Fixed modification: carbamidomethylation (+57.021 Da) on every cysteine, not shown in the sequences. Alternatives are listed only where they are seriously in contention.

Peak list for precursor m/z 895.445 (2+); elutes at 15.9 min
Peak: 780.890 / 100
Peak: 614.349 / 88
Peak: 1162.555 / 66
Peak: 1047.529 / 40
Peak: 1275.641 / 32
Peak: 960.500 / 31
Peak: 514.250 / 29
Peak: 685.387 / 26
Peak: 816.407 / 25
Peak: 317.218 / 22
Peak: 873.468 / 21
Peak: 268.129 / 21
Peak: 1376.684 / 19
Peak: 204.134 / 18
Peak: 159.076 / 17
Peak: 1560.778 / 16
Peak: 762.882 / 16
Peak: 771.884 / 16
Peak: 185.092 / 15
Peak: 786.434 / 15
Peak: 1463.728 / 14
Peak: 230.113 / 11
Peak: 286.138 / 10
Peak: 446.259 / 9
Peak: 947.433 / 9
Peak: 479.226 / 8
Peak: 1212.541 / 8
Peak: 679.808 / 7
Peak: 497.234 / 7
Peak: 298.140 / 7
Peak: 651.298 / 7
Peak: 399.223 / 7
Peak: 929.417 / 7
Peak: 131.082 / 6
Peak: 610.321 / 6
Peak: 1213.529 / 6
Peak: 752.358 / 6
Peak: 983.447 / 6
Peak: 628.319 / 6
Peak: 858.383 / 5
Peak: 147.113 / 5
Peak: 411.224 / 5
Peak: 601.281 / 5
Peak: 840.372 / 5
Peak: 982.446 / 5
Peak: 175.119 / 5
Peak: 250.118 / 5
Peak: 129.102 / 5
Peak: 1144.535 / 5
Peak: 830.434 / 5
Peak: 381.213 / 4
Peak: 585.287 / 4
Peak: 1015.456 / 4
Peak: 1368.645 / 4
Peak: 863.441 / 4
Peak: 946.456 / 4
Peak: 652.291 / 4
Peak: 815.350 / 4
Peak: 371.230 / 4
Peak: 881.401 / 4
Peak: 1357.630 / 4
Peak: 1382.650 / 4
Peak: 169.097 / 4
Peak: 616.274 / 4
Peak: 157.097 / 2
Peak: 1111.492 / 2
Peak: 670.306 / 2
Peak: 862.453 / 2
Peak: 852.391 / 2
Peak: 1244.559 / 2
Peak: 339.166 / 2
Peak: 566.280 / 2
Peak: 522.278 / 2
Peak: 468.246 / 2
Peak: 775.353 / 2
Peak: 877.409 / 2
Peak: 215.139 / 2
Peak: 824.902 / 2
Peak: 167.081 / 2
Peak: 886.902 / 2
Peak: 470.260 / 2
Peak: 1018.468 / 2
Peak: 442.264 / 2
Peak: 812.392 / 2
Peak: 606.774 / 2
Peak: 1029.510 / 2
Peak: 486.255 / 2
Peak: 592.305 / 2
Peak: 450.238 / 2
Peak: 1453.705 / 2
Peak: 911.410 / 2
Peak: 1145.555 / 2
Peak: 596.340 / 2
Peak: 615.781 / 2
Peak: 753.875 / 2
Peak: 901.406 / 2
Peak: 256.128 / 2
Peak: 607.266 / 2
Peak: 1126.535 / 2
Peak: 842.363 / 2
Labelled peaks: 147.11 = y1 | 204.13 = y2 | 317.22 = y3 | 446.26 = y4 | 614.35 = y6 | 685.39 = y7 | 786.43 = y8 | 873.47 = y9 | 960.50 = y10 | 1047.53 = y11 | 1162.56 = y12 | 1275.64 = y13 | 1376.68 = y14 | 1463.73 = y15 | 1560.78 = y16 | 780.89 = y16++ | 816.41 = y17++ | 159.08 = b2 | 230.11 = b3 | 129.10 = y1-H2O | 1029.51 = y11-H2O | 771.88 = y16-H2O++ | 497.23 = b6-H2O | 610.32 = b7-H2O | 131.08 = a2 | 157.10 = PS-CO internal | 167.08 = PS-H2O internal | 169.10 = AP internal | 185.09 = PS internal | 215.14 = TL internal | 256.13 = APS internal | 268.13 = PST-H2O internal | 286.14 = PST internal | 298.14 = PAQ[Deamidated] internal | 399.22 = PSTL internal | 411.22 = PAQ[Deamidated]L internal | 468.25 = PAQ[Deamidated]LG internal | 514.25 = PSTLD internal | 601.28 = PSTLDS internal
Peptide call: SAAPSTLDSSSTAPAQ[Deamidated]LGK
Confidence: confident
Close rivals: none in contention
PTMs: deamidation on Q16; Theoretical neutral mass: 1788.8741 Da; Cleavages seen: 16 of 18; Taxon: Homo sapiens; Order not shown by the fragments: S1-A2, P14-A15

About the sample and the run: Organism(s): Homo sapiens. Recorded for this sample: run type: fraction series; strain: HEK293; material: cells; fraction: 09. The digesting enzyme was trypsin. Fragmentation by HCD.